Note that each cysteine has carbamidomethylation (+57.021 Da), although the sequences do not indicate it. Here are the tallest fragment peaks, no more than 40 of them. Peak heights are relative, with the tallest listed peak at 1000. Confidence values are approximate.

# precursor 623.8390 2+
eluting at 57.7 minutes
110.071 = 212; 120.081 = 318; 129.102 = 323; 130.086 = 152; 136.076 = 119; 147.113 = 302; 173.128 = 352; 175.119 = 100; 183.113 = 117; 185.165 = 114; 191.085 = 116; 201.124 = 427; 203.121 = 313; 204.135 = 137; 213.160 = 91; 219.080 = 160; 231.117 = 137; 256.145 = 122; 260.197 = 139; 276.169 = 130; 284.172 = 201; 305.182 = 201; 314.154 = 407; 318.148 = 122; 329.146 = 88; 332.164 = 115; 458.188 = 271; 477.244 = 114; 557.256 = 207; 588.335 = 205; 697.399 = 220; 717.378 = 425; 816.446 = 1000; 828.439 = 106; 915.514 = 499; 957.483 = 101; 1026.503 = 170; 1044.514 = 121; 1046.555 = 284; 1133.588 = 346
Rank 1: ISMVVENDVIK (prob. 99%)
Modifications: none | Chemical formula: C54H95N13O18S | Calculated monoisotopic mass: 1245.6639 Da | Error: -0.3 ppm | Cleavages seen: 8 of 10 | Protein's organism: Dehalobacter restrictus
What each peak is: y1 at 147.113 | y2 at 260.197 | y5 at 588.335 | y6 at 717.378 | y7 at 816.446 | y8 at 915.514 | y9 at 1046.555 | y10 at 1133.588 | b2 at 201.124 | b3 at 332.164 | y1-H2O at 129.102 | y1-NH3 at 130.086 | b2-H2O at 183.113 | b3-H2O at 314.154 | a2 at 173.128 | int(VI-CO) at 185.165 | int(SM-CO) at 191.085 | int(MV-CO) at 203.121 | int(VI) at 213.160 | int(SM) at 219.080 | int(MV) at 231.117 | int(SMV) at 318.148 | int(NDV) at 329.146 | int(VEND) at 458.188

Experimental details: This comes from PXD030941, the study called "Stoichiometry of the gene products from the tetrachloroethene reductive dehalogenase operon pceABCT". The sample under study is from Dehalobacter restrictus. The digest was prepared with trypsin. Data were collected with HCD fragmentation on Orbitrap Exploris 480.